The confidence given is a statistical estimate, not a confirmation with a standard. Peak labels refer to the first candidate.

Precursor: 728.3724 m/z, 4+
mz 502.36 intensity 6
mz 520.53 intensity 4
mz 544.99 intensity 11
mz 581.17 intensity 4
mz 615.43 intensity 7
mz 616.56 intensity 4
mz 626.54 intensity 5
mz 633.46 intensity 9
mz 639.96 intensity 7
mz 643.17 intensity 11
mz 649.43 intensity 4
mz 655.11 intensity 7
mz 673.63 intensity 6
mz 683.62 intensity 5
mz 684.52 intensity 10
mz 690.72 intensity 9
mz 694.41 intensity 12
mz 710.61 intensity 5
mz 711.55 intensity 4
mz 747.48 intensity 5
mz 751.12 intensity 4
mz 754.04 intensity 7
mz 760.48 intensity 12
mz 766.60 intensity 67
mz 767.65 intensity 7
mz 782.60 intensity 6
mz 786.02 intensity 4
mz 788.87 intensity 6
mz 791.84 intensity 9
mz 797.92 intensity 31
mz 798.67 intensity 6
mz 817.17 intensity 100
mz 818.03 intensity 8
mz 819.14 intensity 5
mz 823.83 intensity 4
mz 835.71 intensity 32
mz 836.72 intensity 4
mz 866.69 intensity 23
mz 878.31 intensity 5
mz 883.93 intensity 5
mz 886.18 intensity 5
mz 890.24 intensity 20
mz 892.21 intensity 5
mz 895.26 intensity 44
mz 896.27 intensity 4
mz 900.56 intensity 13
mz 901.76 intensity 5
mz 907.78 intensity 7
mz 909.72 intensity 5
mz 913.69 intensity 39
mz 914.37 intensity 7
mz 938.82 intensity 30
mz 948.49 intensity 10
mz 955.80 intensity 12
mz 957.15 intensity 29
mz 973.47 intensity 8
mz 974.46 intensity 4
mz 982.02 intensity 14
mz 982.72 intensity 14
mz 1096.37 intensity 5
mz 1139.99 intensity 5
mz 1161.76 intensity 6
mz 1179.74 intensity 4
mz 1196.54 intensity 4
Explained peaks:
* 817.17 = y15 2+
* 766.60 = y14 2+
* 895.26 = y17 2+
* 913.69 = y26 3+
* 835.71 = b8 or y24 3+
* 797.92 = y23 3+
* 938.82 = y18 2+
* 866.69 = y16 2+
* 890.24 = y25 3+
* 760.48 = y22 3+
* 948.49 = b9
* 690.72 = b14 2+
* 633.46 = b6
* 1161.76 = b12-H2O
* 1096.37 = y21 2+
* 520.53 = b5
* 1179.74 = b12
Ranked matches:
- TAAYLLSDLSSGVTGENIHVDSGFHAIK(+8.01) (99%)
Mass error: -1.6 ppm
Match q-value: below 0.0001
Order taken from the database: T1-A2, Y4-L5, D8-L9, G15-K28

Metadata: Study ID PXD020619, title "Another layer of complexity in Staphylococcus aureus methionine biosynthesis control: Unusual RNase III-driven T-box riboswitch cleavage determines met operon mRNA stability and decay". Organism(s): Staphylococcus aureus subsp. aureus str. Newman. Peptides were generated by digestion with trypsin. Fragmented by CID. Fragment tolerance: 0.5 m/z.